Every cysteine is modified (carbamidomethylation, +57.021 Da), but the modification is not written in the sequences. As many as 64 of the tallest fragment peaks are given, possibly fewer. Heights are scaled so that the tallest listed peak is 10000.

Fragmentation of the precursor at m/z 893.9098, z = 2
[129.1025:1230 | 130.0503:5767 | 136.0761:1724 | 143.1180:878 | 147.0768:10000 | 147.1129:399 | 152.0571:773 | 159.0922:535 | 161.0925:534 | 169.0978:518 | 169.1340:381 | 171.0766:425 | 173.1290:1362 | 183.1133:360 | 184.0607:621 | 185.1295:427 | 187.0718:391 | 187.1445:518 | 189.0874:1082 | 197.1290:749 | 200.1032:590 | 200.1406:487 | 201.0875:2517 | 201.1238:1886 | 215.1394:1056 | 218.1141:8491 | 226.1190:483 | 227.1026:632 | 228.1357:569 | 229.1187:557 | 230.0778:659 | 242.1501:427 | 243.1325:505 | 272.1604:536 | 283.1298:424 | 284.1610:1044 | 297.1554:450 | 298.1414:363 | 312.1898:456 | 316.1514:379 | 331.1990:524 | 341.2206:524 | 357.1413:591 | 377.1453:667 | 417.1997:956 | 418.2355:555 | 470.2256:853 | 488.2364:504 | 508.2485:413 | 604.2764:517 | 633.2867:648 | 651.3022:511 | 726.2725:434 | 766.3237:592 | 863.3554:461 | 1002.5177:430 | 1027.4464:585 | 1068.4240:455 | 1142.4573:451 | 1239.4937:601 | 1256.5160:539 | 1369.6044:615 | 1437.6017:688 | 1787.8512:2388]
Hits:
  TSIDAYDNFDNISLAQ (confidence 99%)
Formula: C77H115N19O30
Cleavages seen: 12 of 15
Neutral mass: 1785.805 Da
Cleavage: one end was not made by the enzyme
Residues whose order the peaks leave open: T1-S2, I3-D4, N8-F9
Ion assignments:
  147.0768 y1
  218.1141 y2
  130.0503 y1-NH3
  201.0875 y2-NH3
  201.1238 internal SI
  136.0761 immonium Y
  173.1290 internal SI-CO
  189.0874 b2
  284.1610 b3-H2O
  417.1997 b4
  470.2256 b5-H2O
  377.1453 internal DNF
  230.0778 internal DN
  633.2867 b6-H2O
  1369.6044 b12
  1239.4937 b11-NH3
  766.3237 b7
  200.1032 y2-H2O
  1027.4464 b9
  228.1357 internal NI
  229.1187 internal ID
  418.2355 y4
  1256.5160 b11
  272.1604 internal SLA
  161.0925 a2
  331.1990 y3
  651.3022 b6
  488.2364 b5
  200.1406 internal NI-CO
  863.3554 b8-NH3
  1142.4573 b10
  185.1295 internal LA
  171.0766 b2-H2O
  187.0718 internal DA
  316.1514 internal SID
  298.1414 internal SID-H2O
  183.1133 internal SI-H2O

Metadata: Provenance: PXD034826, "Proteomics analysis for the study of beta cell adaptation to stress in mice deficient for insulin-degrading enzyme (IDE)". The sample was obtained from Mus musculus. The sample: strain: NOD; material: pancreatic islets. Protein cleavage by trypsin. Tandem mass spectra were obtained on timsTOF. Fragments with a clear isotope pattern were recalculated as singly charged ions.